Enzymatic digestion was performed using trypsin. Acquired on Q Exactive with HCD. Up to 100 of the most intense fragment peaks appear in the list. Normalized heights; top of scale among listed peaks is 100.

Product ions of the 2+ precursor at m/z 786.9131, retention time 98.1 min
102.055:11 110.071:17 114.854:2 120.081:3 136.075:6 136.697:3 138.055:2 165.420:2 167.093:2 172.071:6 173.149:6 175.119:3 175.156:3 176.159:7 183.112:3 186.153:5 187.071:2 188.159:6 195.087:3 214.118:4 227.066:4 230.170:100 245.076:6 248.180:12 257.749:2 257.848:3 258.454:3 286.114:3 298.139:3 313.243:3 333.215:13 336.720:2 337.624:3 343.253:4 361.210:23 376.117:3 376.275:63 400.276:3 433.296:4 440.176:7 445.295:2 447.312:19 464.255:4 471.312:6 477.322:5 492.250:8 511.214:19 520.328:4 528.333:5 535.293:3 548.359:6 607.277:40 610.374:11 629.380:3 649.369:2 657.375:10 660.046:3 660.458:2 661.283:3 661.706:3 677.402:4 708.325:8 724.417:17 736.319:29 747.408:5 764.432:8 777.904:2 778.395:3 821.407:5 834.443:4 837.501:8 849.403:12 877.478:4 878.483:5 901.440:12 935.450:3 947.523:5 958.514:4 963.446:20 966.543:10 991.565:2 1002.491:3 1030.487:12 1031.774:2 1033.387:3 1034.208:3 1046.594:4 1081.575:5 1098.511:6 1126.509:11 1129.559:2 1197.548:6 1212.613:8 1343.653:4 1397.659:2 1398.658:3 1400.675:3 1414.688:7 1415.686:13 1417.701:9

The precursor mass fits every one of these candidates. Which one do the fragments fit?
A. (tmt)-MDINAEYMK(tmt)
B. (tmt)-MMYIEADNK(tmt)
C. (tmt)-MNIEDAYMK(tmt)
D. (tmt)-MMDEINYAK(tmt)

Answer: D, (tmt)-MMDEINYAK(tmt). Match counts for b and y ions: 4 for A, 6 for B, 4 for C and 16 for D.

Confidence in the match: almost certain
Peak assignments:
immonium E 102.055
immonium Y 136.075
internal DE-H2O 227.066
cleaved tag 230.170
internal DE 245.076
a1 333.215
b1 361.210
internal MDE 376.117
y1 376.275
y2 447.312
a2 464.255
b2 492.250
b3 607.277
y3 610.374
a4 708.325
y4 724.417
b4 736.319
p-H2O++ 777.904
p-NH3++ 778.395
a5 821.407
y5 837.501
b5 849.403
a6 935.450
b6 963.446
y6 966.543
y7 1081.575
a7 1098.511
b7 1126.509
b8 1197.548
y8 1212.613